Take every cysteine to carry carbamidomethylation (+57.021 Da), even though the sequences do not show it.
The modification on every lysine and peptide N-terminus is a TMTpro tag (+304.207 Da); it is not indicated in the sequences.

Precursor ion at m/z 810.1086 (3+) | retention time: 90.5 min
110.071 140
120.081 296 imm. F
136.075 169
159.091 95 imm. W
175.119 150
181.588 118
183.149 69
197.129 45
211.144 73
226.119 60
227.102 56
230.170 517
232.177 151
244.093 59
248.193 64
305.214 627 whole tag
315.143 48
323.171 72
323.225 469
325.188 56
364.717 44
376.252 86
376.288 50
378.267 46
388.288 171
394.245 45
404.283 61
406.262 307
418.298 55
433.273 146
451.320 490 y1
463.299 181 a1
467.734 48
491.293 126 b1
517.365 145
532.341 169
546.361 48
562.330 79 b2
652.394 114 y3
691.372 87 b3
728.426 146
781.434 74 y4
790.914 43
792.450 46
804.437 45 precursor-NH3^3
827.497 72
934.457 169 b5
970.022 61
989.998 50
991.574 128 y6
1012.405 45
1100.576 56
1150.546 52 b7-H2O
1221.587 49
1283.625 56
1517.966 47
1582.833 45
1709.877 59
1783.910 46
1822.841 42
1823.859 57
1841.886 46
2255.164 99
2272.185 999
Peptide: WAENEFSLRPIESNK (confident, 99%)
Formula: C97[13C]14H172N24[15N]4O32
Monoisotopic mass: 2427.3044 Da
Explained intensity: 31%
Cleavages seen: 8 of 14
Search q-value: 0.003
Protein: Transcription factor ETV6 (Etv6, P97360)
Protein positions: 73-87
Taxon: Mus musculus
Observed mass: 2427.304 Da

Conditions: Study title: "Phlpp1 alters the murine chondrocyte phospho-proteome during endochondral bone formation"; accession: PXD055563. The biological material was derived from Mus musculus. Sample details: material: chondrocytes; extract: total protein (unenriched); fraction: 07. Protease: trypsin. Spectra from Orbitrap Fusion Lumos.